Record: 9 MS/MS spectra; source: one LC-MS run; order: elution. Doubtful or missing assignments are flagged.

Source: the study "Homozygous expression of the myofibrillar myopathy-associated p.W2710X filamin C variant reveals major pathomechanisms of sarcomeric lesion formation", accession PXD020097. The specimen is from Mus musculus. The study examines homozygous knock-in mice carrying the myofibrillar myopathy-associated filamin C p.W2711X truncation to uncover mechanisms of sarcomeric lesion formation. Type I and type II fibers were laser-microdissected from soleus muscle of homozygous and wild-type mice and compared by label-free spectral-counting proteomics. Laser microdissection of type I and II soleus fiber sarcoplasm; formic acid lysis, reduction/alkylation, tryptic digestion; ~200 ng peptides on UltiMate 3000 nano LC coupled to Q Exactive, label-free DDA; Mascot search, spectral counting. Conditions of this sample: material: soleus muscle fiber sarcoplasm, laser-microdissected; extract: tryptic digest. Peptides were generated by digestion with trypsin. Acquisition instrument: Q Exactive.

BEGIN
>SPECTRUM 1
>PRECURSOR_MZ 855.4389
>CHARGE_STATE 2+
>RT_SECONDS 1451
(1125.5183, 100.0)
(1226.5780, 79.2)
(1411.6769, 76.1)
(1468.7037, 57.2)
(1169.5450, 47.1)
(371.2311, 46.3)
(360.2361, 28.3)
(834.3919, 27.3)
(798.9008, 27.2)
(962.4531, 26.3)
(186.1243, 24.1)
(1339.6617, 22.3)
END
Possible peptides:
#1 IKELTYQTEEDRK(+57.02) | 0.40
#2 IKELTYQTE(+57.02)EDRK | 0.10
#3 IKELTYQTEE(+57.02)DRK | 0.10
#4 IKELTYQTEED(+57.02)RK | 0.05
#5 anything else | 0.35
Too few site-determining ions to place the modification firmly.
Assigned peaks, assuming the first:
y1-H2O 186.1243
y2 360.2361
b3 371.2311
y12²⁺ 798.9008
y6 834.3919
y7 962.4531
y8 1125.5183
y9 1226.5780
y10 1339.6617
y11 1468.7037

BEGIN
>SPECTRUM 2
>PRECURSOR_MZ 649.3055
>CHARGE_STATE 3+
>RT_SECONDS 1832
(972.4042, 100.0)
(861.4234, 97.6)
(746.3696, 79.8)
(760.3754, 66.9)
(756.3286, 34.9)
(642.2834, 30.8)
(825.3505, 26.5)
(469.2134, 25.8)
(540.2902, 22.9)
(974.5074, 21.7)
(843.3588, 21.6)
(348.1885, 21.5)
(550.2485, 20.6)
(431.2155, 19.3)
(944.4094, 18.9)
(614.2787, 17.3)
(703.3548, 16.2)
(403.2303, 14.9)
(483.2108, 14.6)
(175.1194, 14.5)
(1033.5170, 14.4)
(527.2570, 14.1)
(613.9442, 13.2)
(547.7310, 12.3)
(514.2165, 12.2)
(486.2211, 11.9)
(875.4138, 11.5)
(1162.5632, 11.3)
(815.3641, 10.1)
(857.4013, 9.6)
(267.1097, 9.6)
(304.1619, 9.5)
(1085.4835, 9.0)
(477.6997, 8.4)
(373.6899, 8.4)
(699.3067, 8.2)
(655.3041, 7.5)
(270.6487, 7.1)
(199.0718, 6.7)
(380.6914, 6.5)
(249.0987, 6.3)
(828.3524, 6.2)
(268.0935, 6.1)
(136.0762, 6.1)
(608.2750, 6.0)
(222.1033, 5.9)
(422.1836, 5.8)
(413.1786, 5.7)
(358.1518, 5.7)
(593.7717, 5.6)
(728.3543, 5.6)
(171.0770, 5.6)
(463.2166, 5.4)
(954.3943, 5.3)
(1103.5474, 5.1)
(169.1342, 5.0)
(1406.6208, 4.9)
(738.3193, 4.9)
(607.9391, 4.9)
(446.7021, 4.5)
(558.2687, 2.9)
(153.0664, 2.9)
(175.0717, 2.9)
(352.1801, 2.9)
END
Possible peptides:
#1 (+57.02)-RPTDDGGSEITGYHVER | 0.65
#2 anything else | 0.35
Assigned peaks:
immonium Y 136.0762
y1 175.1194
y4²⁺ 270.6487
y2 304.1619
y5²⁺ 352.1801
internal GYH 358.1518
y6²⁺ 380.6914
y3 403.2303
b8-H2O²⁺ 413.1786
b8²⁺ 422.1836
y7²⁺ 431.2155
b9-H2O²⁺ 477.6997
b4 527.2570
y4 540.2902
b11²⁺ 593.7717
b5 642.2834
b6 699.3067
y5 703.3548
b7-H2O 738.3193
b7 756.3286
y6 760.3754
a8 815.3641
b8-H2O 825.3505
b8 843.3588
y7 861.4234
a9 944.4094
b9-H2O 954.3943
b9 972.4042
y8 974.5074
b10 1085.4835
y9 1103.5474
b13 1406.6208

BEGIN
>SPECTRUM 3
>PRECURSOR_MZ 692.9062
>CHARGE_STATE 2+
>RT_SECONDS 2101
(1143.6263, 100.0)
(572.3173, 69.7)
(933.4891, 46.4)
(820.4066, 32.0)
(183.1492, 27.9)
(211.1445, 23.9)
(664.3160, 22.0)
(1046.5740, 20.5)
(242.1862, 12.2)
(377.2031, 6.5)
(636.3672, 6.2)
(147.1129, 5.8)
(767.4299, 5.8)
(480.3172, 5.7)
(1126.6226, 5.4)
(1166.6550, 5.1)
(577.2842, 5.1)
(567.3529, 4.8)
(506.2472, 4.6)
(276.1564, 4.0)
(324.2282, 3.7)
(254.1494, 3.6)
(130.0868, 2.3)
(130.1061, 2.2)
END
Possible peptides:
#1 IKPLLK(+27.99)SAETEK | 0.90
Chemical formula: C62H109N15O20; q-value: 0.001; Order taken from the database: none
Assigned peaks:
y1-NH3 130.0868
y1 147.1129
internal PL-CO 183.1492
internal PL 211.1445
b2 242.1862
y2 276.1564
internal PLL 324.2282
y3 377.2031
internal PLLK(+27.99) 480.3172
y4 506.2472
internal PLLK(+27.99)S 567.3529
y10²⁺ 572.3173
y5 577.2842
y11²⁺ 636.3672
y6 664.3160
y7 820.4066
y8 933.4891
y9 1046.5740
y10 1143.6263

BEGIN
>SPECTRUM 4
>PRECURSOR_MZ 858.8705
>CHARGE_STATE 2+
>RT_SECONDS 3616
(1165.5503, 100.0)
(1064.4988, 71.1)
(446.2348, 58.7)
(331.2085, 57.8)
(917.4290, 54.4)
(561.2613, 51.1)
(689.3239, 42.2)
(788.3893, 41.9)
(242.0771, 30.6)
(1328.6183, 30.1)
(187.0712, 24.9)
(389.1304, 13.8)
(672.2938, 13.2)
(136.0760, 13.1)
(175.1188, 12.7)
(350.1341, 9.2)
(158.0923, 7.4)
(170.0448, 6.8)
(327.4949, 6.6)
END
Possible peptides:
#1 DSGEYTFEVQN(+0.98)DVGR | 0.98
Chemical formula: C72H105N19O30; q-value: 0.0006; Protein match: Titin (Ttn, A2ASS6); Taxon: Mus musculus; Order taken from the database: D1-E4, V13-G14
Assigned peaks:
immonium Y 136.0760
y1-NH3 158.0923
y1 175.1188
internal GE 187.0712
b3-H2O 242.0771
y3 331.2085
internal GEY 350.1341
b4 389.1304
y4 446.2348
y5 561.2613
y6-NH3 672.2938
y6 689.3239
y7 788.3893
y8 917.4290
y9 1064.4988
y10 1165.5503
y11 1328.6183

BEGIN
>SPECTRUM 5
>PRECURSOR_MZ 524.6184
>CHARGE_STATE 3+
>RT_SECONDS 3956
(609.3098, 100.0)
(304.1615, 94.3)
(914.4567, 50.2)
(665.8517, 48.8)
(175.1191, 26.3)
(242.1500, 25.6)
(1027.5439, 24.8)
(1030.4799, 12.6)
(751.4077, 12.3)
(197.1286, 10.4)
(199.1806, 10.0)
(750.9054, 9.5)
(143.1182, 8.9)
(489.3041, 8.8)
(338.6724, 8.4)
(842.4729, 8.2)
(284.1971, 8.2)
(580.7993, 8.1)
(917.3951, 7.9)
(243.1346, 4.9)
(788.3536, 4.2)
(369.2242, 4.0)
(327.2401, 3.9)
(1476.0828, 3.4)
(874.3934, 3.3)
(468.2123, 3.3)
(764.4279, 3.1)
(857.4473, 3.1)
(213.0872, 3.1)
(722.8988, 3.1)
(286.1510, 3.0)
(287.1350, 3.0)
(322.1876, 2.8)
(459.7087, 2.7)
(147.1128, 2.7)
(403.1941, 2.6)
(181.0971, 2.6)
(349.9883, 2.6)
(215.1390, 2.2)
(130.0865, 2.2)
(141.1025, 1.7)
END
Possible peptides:
#1 LGAIAK(+27.99)DPKSETGTR | 0.15
#2 LGAIAKDPKSETGT(+27.99)R | 0.05
#3 LGAIAKDPK(+27.99)SETGTR | 0.05
#4 anything else | 0.75
Too few site-determining ions to place the modification firmly.
Assigned peaks, assuming the first:
a2 143.1182
y1 175.1191
b3 242.1500
y11²⁺ 609.3098
y12²⁺ 665.8517
y8-H2O 857.4473

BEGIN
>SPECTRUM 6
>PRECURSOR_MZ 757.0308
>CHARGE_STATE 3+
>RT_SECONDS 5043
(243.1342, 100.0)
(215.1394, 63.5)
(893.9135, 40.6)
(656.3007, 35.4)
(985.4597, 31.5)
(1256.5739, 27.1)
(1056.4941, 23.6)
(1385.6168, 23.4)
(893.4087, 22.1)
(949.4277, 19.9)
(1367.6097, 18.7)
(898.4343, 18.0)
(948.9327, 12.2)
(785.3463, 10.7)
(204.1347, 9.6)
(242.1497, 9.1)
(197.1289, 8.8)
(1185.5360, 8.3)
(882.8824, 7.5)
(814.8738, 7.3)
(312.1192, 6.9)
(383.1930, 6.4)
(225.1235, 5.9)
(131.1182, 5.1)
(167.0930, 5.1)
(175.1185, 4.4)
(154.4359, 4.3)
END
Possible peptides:
#1 LELQSALEEAEASLEH(+57.02)EEGK | 0.50
#2 LELQSALEEAEASLEHE(+57.02)EGK | 0.10
#3 LELQSALEEAEASLEHEE(+57.02)GK | 0.10
#4 anything else | 0.30
Too few site-determining ions to place the modification firmly.
Assigned peaks, assuming the first:
y3²⁺ 167.0930
y2 204.1347
a2 215.1394
b2-H2O 225.1235
internal LQ 242.1497
b2 243.1342
y5 656.3007
y6 785.3463
y16²⁺ 893.4087
y16²⁺ M+1 893.9135
y7 898.4343
y17-NH3²⁺ 948.9327
y17-NH3²⁺ M+1 949.4277
y8 985.4597
y9 1056.4941
y10 1185.5360
y11 1256.5739
y12-H2O 1367.6097
y12 1385.6168

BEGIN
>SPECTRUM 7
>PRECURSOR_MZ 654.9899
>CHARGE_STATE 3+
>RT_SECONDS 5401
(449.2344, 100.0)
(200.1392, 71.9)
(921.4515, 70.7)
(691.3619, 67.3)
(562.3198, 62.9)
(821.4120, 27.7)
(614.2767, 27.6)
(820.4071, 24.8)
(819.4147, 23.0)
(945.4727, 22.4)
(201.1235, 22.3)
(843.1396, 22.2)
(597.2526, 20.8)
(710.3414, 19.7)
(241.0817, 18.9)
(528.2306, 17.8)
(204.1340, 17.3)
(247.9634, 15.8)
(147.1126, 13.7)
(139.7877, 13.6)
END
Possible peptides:
#1 NLQEEISDLTEQ(+0.98)LGSTGK | 0.90
Chemical formula: C81H135N21O35; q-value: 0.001; Protein match: Myosin-7 (Myh7, Q91Z83); Taxon: Mus musculus; Order taken from the database: N1-E5, I6-L9, G14-T16
Assigned peaks:
y1 147.1126
a2 200.1392
internal IS 201.1235
y2 204.1340
y5 449.2344
y6 562.3198
b5-NH3 597.2526
b5 614.2767
y7 691.3619
b6-NH3 710.3414
y8 820.4071
y9 921.4515

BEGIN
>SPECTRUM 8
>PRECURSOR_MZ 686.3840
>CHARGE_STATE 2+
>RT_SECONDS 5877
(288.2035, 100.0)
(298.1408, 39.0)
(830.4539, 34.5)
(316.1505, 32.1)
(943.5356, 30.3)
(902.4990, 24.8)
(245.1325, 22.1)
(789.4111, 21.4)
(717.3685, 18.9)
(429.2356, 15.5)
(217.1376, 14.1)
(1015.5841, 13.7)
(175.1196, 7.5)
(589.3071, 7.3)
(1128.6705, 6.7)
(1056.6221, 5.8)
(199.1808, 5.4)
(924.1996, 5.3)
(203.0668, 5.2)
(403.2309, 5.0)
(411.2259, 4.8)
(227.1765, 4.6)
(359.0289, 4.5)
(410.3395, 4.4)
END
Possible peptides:
#1 DSLLIIQWN(+0.98)IR | 0.99
Chemical formula: C63H102N16O18; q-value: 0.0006; Protein match: Myosin-7 (Myh7, Q91Z83); Taxon: Mus musculus; Order taken from the database: D1-S2
Assigned peaks:
y1 175.1196
internal LL-CO 199.1808
b2 203.0668
internal LL 227.1765
y2 288.2035
b3-H2O 298.1408
b3 316.1505
y3 403.2309
b4-H2O 411.2259
b4 429.2356
y4 589.3071
y5 717.3685
y6 830.4539
y7 943.5356
y8 1056.6221

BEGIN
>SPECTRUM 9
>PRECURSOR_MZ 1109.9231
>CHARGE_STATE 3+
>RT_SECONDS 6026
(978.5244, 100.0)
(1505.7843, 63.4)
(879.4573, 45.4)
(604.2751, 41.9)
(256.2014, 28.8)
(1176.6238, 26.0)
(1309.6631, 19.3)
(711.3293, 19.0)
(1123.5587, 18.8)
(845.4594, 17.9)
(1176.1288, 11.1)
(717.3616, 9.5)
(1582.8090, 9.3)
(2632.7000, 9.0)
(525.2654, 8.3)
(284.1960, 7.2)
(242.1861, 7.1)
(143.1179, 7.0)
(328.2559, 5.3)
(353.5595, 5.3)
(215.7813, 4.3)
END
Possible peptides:
#1 (+57.02)-LILSEHEVPPFFDLKPVSVDLALGESGSFK | 0.35
#2 anything else | 0.65
Assigned peaks:
a1 143.1179
internal LK 242.1861
a2 256.2014
b2 284.1960
y5 525.2654
internal PPFFD 604.2751
y7 711.3293
internal PPFFDL 717.3616
b7 879.4573
b8 978.5244
y11 1123.5587
y13 1309.6631
y15 1505.7843
b29-NH3²⁺ 1582.8090